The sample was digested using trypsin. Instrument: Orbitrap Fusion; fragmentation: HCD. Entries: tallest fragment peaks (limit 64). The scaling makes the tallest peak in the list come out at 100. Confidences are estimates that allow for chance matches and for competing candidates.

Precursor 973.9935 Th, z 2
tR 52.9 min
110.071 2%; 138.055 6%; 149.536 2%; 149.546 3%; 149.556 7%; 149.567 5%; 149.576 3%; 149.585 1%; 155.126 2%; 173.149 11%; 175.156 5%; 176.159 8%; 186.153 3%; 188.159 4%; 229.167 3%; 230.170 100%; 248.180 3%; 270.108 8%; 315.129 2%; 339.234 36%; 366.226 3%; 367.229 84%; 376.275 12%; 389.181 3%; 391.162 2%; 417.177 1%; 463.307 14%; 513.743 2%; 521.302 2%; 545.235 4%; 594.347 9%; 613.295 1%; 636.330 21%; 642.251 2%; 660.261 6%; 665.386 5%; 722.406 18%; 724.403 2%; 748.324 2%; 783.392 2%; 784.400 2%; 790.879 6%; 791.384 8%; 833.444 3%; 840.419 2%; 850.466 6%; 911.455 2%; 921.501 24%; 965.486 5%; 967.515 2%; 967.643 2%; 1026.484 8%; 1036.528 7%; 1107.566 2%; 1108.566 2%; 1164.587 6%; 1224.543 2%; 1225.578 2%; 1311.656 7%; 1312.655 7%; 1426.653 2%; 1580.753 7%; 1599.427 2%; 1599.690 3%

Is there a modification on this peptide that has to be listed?
Yes, report a TMT 6/10/11-plex tag on the N-terminus and a TMT 6/10/11-plex tag on K15.

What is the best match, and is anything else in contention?
#1 [+229.1629]-HPGDFGADAQGAMSK[+229.1629] (prob. 0.99)

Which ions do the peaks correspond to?
376.28 [y1+]; 463.31 [y2+]; 594.35 [y3+]; 665.39 [y4+]; 722.41 [y5+]; 850.47 [y6+]; 921.50 [y7+]; 1036.53 [y8+]; 1107.57 [y9+]; 1164.59 [y10+]; 1311.66 [y11+]; 1580.75 [y14+]; 790.88 [y14++]; 367.23 [b1+]; 521.30 [b3+]; 636.33 [b4+]; 783.39 [b5+]; 840.42 [b6+]; 911.46 [b7+]; 1026.48 [b8+]; 513.74 [b8++]; 1225.58 [b10+]; 613.30 [b10++]; 833.44 [y6-NH3+]; 339.23 [a1+]; 965.49 [p-NH3++]; 270.11 [internal PGD]; 315.13 [internal DAQ]; 391.16 [internal DFGA]; 417.18 [internal PGDF]; 545.24 [internal PGDFGA]; 110.07 [imm H]; 230.17 [tag ion]; 791.38 [y14++ 13C]; 1108.57 [y9+ 13C]; 1312.66 [y11+ 13C]

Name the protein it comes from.
Myoglobin (MB, P02189), residues 120 to 134; it is shared, with other genes numbering 4.

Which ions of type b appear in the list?
b1, b3, b4, b5, b6, b7, b8 and b10.

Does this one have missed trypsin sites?
Count: 0.